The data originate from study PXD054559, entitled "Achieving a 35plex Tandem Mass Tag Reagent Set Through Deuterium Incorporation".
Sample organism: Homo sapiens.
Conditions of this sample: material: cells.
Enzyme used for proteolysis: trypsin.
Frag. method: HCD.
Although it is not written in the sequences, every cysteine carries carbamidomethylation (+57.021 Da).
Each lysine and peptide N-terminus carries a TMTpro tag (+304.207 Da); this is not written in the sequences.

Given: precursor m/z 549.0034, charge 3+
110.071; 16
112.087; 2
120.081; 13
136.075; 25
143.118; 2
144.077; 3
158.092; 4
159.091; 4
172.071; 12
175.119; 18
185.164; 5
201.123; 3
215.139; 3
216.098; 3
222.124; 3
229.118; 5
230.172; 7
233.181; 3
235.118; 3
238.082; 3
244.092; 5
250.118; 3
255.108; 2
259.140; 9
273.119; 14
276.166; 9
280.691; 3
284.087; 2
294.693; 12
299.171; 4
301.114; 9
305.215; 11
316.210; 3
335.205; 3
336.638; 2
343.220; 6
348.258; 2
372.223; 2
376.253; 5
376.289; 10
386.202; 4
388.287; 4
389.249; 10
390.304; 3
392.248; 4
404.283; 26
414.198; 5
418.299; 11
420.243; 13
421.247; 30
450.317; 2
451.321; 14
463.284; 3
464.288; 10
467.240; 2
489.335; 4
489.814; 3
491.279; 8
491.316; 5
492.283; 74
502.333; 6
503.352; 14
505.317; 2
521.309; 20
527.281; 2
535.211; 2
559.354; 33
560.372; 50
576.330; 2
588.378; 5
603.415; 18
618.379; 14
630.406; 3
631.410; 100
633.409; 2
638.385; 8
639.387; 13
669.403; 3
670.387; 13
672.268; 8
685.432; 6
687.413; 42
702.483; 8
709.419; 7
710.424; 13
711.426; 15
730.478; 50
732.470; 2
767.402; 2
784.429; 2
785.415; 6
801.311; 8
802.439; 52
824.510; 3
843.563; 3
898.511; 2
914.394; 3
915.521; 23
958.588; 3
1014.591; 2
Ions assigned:
* 631.410 = b4
* 802.439 = y7
* 560.372 = b3
* 730.478 = b5
* 687.413 = y6
* 559.354 = y5
* 404.283 = b1
* 915.521 = y8
* 603.415 = a4
* 175.119 = y1
* 503.352 = b2
* 670.387 = y6-NH3
* 305.215 = whole tag
* 389.249 = y3
* 376.289 = a1
* 276.166 = y2
* 301.114 = internal DQG
* 259.140 = y2-NH3
* 702.483 = a5
* 502.333 = y4
* 785.415 = y7-NH3
* 244.092 = internal DQ
* 414.198 = internal IDQG
* 229.118 = internal ID
* 158.092 = y1-NH3
* 299.171 = internal QGL
* 216.098 = internal DQ-CO
* 335.205 = y6-H2O(2+)
* 215.139 = internal IT
* 958.588 = b7
* 669.403 = y6-H2O
* 843.563 = b6
* 201.123 = internal ID-CO
* 372.223 = y3-NH3
* 1014.591 = y9
* 112.087 = imm. R-NH3
* 784.429 = y7-H2O
Rank 1: VVGAVIDQGLITR
Confidence in the match: very high
Close rivals: none in contention
Formula: C67[13C]7H130N18[15N]2O21; Bonds covered: 12 of 12; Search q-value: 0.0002; Source protein: Uncharacterized protein C11orf98 (C11orf98, E9PRG8); Species: Homo sapiens; Neutral mass: 1643.988 Da; Order not fixed by the main ion series: none